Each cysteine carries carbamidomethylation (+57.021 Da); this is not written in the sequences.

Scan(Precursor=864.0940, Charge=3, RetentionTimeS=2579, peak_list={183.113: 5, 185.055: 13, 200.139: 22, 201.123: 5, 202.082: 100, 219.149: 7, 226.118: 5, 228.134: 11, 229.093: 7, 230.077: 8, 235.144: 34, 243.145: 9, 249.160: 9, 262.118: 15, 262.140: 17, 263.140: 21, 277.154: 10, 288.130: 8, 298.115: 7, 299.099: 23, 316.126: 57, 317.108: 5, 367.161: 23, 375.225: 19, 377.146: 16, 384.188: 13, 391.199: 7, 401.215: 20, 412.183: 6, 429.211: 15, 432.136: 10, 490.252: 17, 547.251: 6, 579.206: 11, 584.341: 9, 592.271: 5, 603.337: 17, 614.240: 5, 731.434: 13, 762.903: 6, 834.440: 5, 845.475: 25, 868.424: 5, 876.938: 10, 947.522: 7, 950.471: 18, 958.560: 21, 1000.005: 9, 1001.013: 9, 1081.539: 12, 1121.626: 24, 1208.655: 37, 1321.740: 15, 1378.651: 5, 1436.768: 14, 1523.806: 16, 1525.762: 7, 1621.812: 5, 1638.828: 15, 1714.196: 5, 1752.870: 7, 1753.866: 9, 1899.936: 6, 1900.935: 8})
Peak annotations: 262.140 y_2 +DK, 375.225 y_3 +L, 490.252 y_4 +D, 603.337 y_5 +L, 731.434 y_6 +K, 845.475 y_7 +N, 958.560 y_8 +L, 1121.626 y_9 +Y, 1208.655 y_10 +S, 1321.740 y_11 +L, 1436.768 y_12 +D, 1523.806 y_13 +S, 1638.828 y_14 +D, 1752.870 y_15 +N, 876.938 y_15²⁺, 1899.936 y_16 +F, 950.471 y_16²⁺, 1000.005 y_17²⁺ +V, 1081.539 y_18²⁺ +Y, 202.082 b_2 +SN, 316.126 b_3 +N, 429.211 b_4 +I, 592.271 b_5 +Y, 1621.812 y_14-NH3, 868.424 y_15-NH3²⁺, 185.055 b_2-NH3, 298.115 b_3-H2O, 299.099 b_3-NH3, 412.183 b_4-NH3, 288.130 a_3, 401.215 a_4, 183.113 int. LS-H2O, 200.139 int. NI-CO, 201.123 int. LS, 228.134 int. NI, 229.093 int. NN, 230.077 int. ND, 235.144 int. YV-CO, 243.145 int. NK, 249.160 int. IY-CO, 262.118 int. FN, 263.140 int. YV, 277.154 int. IY, 317.108 int. NDS, 377.146 int. FND, 391.199 int. NIY, 432.136 int. NDSD, 1753.866 y_15 M+1, 1900.935 y_16 M+1
Likeliest peptide: SNNIYVFNDSDLSYLNKLDLDK - 99%
Mass error: +0.1 ppm
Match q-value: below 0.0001
From protein: Hypothetical lipoprotein (Fjoh_1394, A5FK45)
Protein positions: 285-306
Taxon: Flavobacterium johnsoniae
Residues whose order the peaks leave open: S1-N2, D21-K22

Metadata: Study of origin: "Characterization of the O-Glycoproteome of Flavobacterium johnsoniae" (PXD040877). Sampled organism(s): Flavobacterium johnsoniae UW101. Sample conditions: strain: UW101; extract: SDS-PAGE gel bands, trypsin digest. The digest was prepared with trypsin. The mass spectrometer was Orbitrap Fusion Lumos.